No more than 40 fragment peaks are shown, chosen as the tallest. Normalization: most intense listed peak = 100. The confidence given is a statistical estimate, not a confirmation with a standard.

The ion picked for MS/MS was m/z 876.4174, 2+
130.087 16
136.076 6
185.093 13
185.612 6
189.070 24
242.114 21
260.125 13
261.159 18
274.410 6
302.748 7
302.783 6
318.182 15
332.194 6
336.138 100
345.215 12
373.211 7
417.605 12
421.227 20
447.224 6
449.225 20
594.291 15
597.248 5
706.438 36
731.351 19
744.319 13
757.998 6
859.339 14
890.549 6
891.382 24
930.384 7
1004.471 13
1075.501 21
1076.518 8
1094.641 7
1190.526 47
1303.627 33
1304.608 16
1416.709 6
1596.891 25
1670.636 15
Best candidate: MGFLIDALC(cam)HFDANK
Assignment confidence: 0.99
Other candidates: none
Elemental formula: C78H118N20O22S2; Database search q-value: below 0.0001; Observed mass: 1750.820 Da
Marked peaks: 261.159 is y2 +NK | 332.194 is y3 +A | 447.224 is y4 +D | 594.291 is y5 +F | 731.351 is y6 +H | 891.382 is y7 +C(cam) | 1004.471 is y8 +L | 1075.501 is y9 +A | 1190.526 is y10 +D | 1303.627 is y11 +I | 1416.709 is y12 +L | 189.070 is b2 +MG | 336.138 is b3 +F | 449.225 is b4 +L | 130.087 is y1-NH3 | 421.227 is a4 | 318.182 is GFL internal

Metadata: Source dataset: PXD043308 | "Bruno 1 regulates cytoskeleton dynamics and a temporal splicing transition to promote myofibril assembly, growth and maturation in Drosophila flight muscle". The sample originates from Drosophila melanogaster. Sample conditions: material: flight muscle. Proteins were digested with trypsin. Acquisition details: instrument Q Exactive HF, fragmentation HCD.